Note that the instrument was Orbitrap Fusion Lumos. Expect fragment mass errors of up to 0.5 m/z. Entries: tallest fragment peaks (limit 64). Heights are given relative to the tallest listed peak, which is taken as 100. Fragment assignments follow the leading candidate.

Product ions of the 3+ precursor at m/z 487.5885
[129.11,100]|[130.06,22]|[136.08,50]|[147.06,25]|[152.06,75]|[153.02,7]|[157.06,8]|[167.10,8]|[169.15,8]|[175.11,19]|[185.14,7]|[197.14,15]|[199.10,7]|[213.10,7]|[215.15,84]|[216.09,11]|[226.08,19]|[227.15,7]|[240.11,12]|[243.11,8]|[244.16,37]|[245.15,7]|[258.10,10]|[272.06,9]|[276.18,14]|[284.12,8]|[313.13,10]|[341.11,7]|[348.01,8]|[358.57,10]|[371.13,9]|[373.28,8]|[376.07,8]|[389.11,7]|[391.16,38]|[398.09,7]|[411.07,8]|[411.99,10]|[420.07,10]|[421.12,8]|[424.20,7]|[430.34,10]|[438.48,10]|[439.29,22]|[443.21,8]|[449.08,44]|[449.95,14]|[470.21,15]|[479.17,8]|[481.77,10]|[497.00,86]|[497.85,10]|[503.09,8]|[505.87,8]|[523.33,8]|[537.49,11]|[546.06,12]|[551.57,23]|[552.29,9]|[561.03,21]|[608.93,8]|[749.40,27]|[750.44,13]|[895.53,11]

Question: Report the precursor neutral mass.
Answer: 1459.744 Da [(m/z − 1.00728) × 3].

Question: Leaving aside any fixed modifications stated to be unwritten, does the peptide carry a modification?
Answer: Yes (phosphorylation on S10).

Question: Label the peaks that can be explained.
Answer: 147.06 y1+; 244.16 y2+; 411.07 y3+; 389.11 y6++; 546.06 y9++; 243.11 b2+; 371.13 b3+; 129.11 y1-H2O+; 313.13 y3-H3PO4+; 157.06 y3-H3PO4++; 523.33 y5-H3PO4+; 895.53 y8-H3PO4+; 608.93 b11-H3PO4++; 215.15 a2+; 497.00 y9-H3PO4++ or y8++; 481.77 precursor-H2O+++

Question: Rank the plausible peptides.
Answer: EIKPSERPLS[Phospho]PK
Certainty: 99%
Runners-up: none

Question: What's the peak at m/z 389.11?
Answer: m/z 389.11 corresponds to y6++, i.e. the last 6 residues (RPLSPK), charge 2+.

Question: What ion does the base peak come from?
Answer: mz=129.11; ion=y1-H2O+; description=the last residue (K), charge 1+ after loss of water

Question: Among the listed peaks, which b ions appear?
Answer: b2 and b3.